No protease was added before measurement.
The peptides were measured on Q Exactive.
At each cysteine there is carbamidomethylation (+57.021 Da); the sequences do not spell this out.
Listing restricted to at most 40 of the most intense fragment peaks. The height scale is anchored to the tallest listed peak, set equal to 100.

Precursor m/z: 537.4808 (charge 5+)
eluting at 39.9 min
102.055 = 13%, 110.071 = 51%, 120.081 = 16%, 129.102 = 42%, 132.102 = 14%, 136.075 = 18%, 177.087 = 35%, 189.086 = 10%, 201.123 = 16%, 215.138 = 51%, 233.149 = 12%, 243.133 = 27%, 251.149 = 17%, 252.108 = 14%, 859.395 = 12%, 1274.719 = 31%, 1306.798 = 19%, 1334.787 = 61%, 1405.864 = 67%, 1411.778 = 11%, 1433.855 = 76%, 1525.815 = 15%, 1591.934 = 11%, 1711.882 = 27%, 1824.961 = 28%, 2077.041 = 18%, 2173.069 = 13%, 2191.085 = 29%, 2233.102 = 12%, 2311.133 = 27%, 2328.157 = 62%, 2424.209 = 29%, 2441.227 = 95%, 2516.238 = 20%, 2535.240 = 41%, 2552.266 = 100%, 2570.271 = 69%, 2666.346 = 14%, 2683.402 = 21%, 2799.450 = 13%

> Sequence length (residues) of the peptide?
23 amino acid residues.

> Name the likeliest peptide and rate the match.
1) IELHNHDLGENHHLRVSFSKSTI (99%)

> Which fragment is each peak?
132.102 [y1], 233.149 [y2], 1274.719 [y11], 1411.778 [y12], 1525.815 [y13], 1711.882 [y15], 1824.961 [y16], 2077.041 [y18], 2191.085 [y19], 2328.157 [y20], 2441.227 [y21], 2570.271 [y22], 243.133 [b2], 859.395 [b7], 2552.266 [b22], 2173.069 [y19-H2O], 2311.133 [y20-NH3], 2424.209 [y21-NH3], 2535.240 [b22-NH3], 215.138 [a2], 189.086 [internal ST], 251.149 [internal LH], 252.108 [internal HN], 102.055 [E immonium], 110.071 [H immonium], 120.081 [F immonium]